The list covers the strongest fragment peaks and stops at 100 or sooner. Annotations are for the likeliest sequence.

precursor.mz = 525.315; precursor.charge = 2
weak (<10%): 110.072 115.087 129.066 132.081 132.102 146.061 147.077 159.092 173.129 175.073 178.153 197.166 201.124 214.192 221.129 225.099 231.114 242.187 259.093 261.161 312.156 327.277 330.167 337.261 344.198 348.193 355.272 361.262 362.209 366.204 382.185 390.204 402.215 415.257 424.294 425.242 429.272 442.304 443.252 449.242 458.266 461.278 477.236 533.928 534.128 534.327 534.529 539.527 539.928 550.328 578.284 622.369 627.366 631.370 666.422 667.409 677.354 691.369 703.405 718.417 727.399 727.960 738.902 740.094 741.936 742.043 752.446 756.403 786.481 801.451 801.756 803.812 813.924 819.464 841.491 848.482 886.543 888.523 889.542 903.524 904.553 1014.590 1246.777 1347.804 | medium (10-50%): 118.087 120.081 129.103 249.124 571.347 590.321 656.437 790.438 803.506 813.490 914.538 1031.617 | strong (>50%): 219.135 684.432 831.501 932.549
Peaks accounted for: y1 (118.087), y2 (219.135), y3 (366.204), b2 (242.187), b3 (355.272), b4 (442.304), b5 (571.347), b6 (684.432), b7 (831.501), b8 (932.549), y2-H2O (201.124), y3-H2O (348.193), y4-H2O (461.278), y5-H2O (590.321), y6-H2O (677.354), y7-H2O (790.438), y8-H2O (903.524), b3-H2O (337.261), b4-H2O (424.294), b6-H2O (666.422), b6-NH3 (667.409), b7-H2O (813.490), b8-H2O (914.538), b8-NH3(2+) (458.266), a2 (214.192), a3 (327.277), a6 (656.437), a7 (803.506), a8 (904.553), int FT-CO (221.129), int FT-H2O (231.114), int FT (249.124), int LF (261.161), int LSE-H2O (312.156), int LSE (330.167), int LFT-H2O (344.198), int LFT (362.209), int ELF (390.204), int ILSE (443.252), int SELF (477.236), imm F (120.081)
Likeliest peptide: KILSELFTV
Reliability: firm
Alternatives: none
Modified residues: none; Matched intensity: 71%; Cleavages seen: 7 of 8; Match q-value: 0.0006; Measured neutral mass: 1048.615 Da; Stretches of unproven order: K1-I2

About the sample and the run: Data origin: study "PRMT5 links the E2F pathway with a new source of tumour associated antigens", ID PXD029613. The sample was prepared from Homo sapiens. Experimental condition: strain: HCT116; material: colon cancer cells. Protease: none. Which instrument? Orbitrap Fusion Lumos.